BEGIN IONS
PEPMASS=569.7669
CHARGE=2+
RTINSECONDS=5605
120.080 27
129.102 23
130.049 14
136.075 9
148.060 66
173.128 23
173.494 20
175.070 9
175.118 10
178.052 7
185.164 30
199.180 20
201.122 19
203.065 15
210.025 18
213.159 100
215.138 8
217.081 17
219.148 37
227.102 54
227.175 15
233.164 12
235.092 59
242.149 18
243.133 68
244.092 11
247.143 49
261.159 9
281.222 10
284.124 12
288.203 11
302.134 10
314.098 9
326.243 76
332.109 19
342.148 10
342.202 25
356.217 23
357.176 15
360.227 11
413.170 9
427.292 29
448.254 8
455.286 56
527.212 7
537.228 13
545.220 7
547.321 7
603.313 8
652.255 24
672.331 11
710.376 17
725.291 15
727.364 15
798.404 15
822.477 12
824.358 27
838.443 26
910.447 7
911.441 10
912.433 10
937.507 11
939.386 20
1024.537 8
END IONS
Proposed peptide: VFLQDSVDSE
Assignment confidence: near certain
Alternative assignments: none
Modifications: none; Precursor error: +0.2 ppm; Matched intensity: 26%; Bonds covered: 5 of 9; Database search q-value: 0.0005; Measured neutral mass: 1137.519 Da
Fragment assignments: 120.080 imm(F) | 130.049 y1-H2O | 148.060 y1 | 217.081 y2-H2O | 219.148 a2 | 235.092 y2 | 247.143 b2 | 284.124 int. DSV-H2O | 302.134 int. DSV | 332.109 y3-H2O | 357.176 int. LQD | 360.227 b3 | 603.313 b5 | 672.331 b6-H2O

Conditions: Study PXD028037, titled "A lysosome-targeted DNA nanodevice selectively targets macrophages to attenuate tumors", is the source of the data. The analysed material came from Mus musculus. The protease used was trypsin. Mass spectrometer: Orbitrap Fusion Lumos. Fragmentation method: HCD.